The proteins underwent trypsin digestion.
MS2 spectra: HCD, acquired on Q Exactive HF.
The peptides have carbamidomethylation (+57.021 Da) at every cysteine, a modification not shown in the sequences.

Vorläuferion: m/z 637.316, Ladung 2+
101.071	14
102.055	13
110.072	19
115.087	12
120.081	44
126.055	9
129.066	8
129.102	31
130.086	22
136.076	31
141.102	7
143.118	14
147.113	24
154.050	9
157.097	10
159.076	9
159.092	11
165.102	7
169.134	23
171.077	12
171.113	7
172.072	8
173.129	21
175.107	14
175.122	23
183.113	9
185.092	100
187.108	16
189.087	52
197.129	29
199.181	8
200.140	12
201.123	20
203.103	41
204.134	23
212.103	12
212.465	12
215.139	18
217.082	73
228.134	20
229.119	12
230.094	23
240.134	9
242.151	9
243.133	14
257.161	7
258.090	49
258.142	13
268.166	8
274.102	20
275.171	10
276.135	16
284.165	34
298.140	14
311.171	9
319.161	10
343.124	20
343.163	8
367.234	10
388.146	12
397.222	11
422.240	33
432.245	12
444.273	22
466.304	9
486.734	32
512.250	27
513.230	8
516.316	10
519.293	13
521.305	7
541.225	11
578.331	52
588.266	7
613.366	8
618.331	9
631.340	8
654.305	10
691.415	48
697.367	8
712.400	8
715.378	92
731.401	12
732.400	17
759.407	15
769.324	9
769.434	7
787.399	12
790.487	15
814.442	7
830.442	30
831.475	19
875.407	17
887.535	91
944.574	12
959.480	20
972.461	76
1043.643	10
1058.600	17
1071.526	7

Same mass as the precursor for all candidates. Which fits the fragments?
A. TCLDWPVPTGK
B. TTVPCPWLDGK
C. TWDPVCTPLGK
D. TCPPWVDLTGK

Final answer: B, TTVPCPWLDGK.

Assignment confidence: near certain, 99%
Peak labels:
- 129.102: y1-H2O
- 130.086: y1-NH3
- 147.113: y1
- 159.092: immonium W
- 175.107: a2
- 185.092: b2-H2O
- 187.108: y2-NH3
- 203.103: b2
- 204.134: y2
- 319.161: y3
- 397.222: int PWL
- 432.245: y4
- 486.734: y8^2
- 512.250: int PWLD
- 541.225: int PCPW
- 618.331: y5
- 654.305: int PCPWL
- 697.367: y6-H2O
- 715.378: y6
- 875.407: y7
- 972.461: y8
- 1071.526: y9